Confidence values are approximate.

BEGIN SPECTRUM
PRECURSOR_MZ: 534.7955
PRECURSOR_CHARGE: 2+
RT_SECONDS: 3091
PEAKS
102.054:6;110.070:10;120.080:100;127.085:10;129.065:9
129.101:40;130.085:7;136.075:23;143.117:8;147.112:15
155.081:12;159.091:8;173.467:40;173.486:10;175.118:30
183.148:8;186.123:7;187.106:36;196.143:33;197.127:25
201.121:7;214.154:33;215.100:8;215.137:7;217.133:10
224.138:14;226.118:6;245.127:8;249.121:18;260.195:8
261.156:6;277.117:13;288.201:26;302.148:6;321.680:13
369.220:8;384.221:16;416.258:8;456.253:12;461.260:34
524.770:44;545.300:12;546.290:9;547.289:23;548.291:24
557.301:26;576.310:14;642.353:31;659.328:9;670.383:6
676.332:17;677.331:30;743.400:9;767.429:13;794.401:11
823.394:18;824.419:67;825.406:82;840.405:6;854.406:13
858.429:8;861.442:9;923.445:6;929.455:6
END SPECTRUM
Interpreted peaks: 175.118 y1; 369.220 y3; 456.253 y4; 557.301 y5; 670.383 y6; 767.429 y7; 384.221 y7++; 461.260 y9++; 245.127 b2; 302.148 b3; 217.133 a2; 120.080 F immonium
Candidate sequences:
1) FPGPITSPPR, confident, 99%
Chemical formula: C50H77N13O13
Calculated mass: 1067.5764 Da
Matched intensity: 23%
Stretches of unproven order: none

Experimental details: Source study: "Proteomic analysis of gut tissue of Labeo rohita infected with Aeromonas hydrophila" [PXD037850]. Sample species: Labeo rohita. Recorded for this sample: material: intestine tissue; treatment: vehicle (PBS injection); time: 48 hours post infection. Protein digestion was performed with trypsin. Spectra were recorded on Orbitrap Fusion using HCD fragmentation.